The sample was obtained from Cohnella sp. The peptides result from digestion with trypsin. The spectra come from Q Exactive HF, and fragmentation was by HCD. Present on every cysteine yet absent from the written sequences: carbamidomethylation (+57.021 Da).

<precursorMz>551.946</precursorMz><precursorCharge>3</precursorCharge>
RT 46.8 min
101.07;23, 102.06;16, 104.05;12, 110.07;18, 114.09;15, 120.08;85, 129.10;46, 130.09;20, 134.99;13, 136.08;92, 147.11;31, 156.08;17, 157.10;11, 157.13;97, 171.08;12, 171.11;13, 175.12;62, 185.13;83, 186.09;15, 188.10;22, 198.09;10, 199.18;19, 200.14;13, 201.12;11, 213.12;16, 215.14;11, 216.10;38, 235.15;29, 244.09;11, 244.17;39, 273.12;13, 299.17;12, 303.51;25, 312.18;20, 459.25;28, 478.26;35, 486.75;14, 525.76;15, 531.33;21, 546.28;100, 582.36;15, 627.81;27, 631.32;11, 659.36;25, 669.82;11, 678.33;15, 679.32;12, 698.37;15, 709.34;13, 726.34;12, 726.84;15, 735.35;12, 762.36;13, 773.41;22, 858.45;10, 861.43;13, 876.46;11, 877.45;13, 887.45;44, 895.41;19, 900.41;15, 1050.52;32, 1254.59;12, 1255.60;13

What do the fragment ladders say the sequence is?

The neutral mass is 1652.816 Da for the 3+ precursor at m/z 551.946.

From a start of water plus a proton (19.018), the y ions read from the C-terminal end:
y1 175.12: +156.10 = R
y2 312.18: +137.06 = H
y3 459.25: +147.07 = F
y4 546.28: +87.03 = S
y5 659.36: +113.08 = L/I
y6 773.41: +114.05 = N
y7 887.45: +114.04 = N
y8 1050.52: +163.07 = Y
y10 1254.59: +204.07 = a gap that fits F + G, or G + M(+15.99) (order open)
From the last y ion to the intact peptide (MH+): 399.23 = an open gap

Stepping through the b ions from the N-terminus, beginning from a proton (1.007):
b2 185.13: +184.12 = a gap that fits A + L/I (order open)
b3 299.17: +114.04 = N

Across the two ladders, b 299.17 to the complement of y 1254.59: 101.07 = T

Putting the steps together: [gap 184.12]NT[gap 204.07]YNNLSFHR. This is not a full sequence. I and L are not distinguished.

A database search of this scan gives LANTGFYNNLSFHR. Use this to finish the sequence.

184.12 Da is LA, whose residues add up to 184.121.
204.07 Da is GF, whose residues add up to 204.090.
Whole peptide: calculated 1652.806 Da, measured 1652.816.

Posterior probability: 99%
Explained peaks: [(175.12, "y1"), (312.18, "y2"), (459.25, "y3"), (546.28, "y4"), (659.36, "y5"), (773.41, "y6"), (887.45, "y7"), (1050.52, "y8"), (525.76, "y8²⁺"), (1254.59, "y10"), (627.81, "y10²⁺"), (678.33, "y11²⁺"), (735.35, "y12²⁺"), (185.13, "b2"), (299.17, "b3"), (669.82, "y11-NH3²⁺"), (726.34, "y12-H2O²⁺"), (726.84, "y12-NH3²⁺"), (762.36, "y13-NH3²⁺"), (157.13, "a2"), (186.09, "internal AN"), (188.10, "internal NT-CO"), (198.09, "internal NT-H2O"), (201.12, "internal LS"), (216.10, "internal NT"), (273.12, "internal NTG"), (110.07, "imm H"), (120.08, "imm F"), (136.08, "imm Y"), (1255.60, "y10 isotope")]